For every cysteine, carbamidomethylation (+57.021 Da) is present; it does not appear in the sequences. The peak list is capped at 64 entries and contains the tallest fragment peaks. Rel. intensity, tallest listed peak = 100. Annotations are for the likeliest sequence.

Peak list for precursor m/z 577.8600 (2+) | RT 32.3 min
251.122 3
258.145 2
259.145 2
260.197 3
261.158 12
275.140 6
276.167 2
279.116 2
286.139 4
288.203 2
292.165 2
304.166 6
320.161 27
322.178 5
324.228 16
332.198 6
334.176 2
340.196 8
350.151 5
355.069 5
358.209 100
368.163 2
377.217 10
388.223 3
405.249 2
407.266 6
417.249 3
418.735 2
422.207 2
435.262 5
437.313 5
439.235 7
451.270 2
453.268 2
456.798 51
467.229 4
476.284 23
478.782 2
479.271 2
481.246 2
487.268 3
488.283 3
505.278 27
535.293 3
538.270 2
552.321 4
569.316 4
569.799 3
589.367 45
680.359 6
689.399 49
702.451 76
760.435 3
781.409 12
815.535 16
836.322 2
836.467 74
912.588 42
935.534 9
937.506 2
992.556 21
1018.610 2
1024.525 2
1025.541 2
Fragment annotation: y6 702.451 | y8++ 456.798 | y5 589.367 | y8 912.588 | y4 476.284 | y7 815.535 | internal LPI 324.228 | y3 377.217 | internal LPII 437.313 | b4-H2O 435.262 | b3-H2O 322.178 | y2 276.167 | b4 453.268
Peptide call: ELPIIIVTTR, 99%
Elemental formula: C53H95N13O15 | Intensity explained: 39% | Bonds covered: 7 of 9 | Protein match: Chemotaxis protein CheY (MXAN_6965, Q1CWZ3) | Protein positions: 76-85 | Taxon: Myxococcus xanthus | Residues the ladder does not order: E1-L2, T9-R10

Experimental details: The material is from Myxococcus xanthus DK 1622. Sample conditions: strain: DK1622 background; material: cells. The digesting enzyme was trypsin. Spectra were recorded on Orbitrap Exploris 480 using HCD fragmentation.